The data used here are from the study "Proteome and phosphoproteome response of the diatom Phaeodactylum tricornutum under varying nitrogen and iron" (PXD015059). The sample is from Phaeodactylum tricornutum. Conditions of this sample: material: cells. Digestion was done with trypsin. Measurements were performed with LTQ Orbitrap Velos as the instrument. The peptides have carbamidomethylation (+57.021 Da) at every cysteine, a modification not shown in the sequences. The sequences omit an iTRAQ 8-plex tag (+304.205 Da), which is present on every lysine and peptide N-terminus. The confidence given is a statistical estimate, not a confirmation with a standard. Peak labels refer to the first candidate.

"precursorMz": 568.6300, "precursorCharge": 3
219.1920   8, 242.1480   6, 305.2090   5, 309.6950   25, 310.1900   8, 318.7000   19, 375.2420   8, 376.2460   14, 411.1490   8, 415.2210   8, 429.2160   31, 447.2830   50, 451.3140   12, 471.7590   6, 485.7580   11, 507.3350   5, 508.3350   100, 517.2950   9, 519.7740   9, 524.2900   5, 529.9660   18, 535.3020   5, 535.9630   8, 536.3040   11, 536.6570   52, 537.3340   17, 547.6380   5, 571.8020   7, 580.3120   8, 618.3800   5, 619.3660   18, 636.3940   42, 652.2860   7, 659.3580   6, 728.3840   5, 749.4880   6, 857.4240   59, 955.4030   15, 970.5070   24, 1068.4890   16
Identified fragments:
  508.3350 y2
  857.4240 b6-98
  447.2830 b2
  636.3940 y3
  970.5070 b7-98
  318.7000 y3(2+)
  619.3660 y3-17
  1068.4890 b7
  955.4030 b6
  376.2460 b1
  451.3140 y1
  310.1900 y3-17(2+)
  535.9630 p-98(3+)
  580.3120 y8-98(2+)
  375.2420 y4(2+)
  242.1480 int LQ
  659.3580 b4
  618.3800 y3-18
  728.3840 b5-98
  305.2090 tag ion
Putative IDs:
- AAPDS(ph)ELQGK, probability 99%
Modifications: phosphorylation on S5 | Chemical formula: C56[13C]14H119N18[15N]2O26P | Error: -4.1 ppm | Matched intensity: 63% | Bonds covered: 7 of 9 | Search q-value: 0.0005 | Taxon: Phaeodactylum tricornutum | Residues the ladder does not order: P3-D4, S5-E6